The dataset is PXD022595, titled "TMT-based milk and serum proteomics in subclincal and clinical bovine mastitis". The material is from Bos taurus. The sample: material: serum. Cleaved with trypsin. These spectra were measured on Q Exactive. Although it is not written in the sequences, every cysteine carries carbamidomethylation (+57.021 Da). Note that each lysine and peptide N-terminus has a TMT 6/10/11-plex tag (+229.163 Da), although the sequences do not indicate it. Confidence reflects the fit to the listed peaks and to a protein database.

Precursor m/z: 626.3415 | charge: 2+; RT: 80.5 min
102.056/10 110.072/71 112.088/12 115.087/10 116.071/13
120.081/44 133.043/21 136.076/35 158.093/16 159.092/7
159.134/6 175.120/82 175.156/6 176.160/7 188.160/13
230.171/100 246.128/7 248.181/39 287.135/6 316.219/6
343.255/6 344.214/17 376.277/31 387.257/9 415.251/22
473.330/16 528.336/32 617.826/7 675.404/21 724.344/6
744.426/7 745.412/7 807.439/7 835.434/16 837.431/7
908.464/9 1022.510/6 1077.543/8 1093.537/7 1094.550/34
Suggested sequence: NALFCLER
Conf.: 99%
Calculated monoisotopic mass: 1250.6644 Da | Precursor mass error: +3.2 ppm | Matched intensity: 57% | Protein: Pregnancy zone protein (LOC506828, F1MJK3) | Protein positions: 1138-1145 | Taxon: Bos taurus
Peak assignments:
- 175.120: y1 +R
- 724.344: y5
- 837.431: y6 +L
- 908.464: y7 +A
- 344.214: b1 +N
- 415.251: b2 +A
- 528.336: b3 +L
- 675.404: b4 +F
- 835.434: b5 +C
- 158.093: y1-NH3
- 287.135: y2-NH3
- 316.219: a1
- 387.257: a2
- 807.439: a5
- 617.826: p-NH3²⁺
- 102.056: imm(E)
- 112.088: imm(R-NH3)
- 120.081: imm(F)
- 133.043: imm(C(cam))
- 230.171: tag ion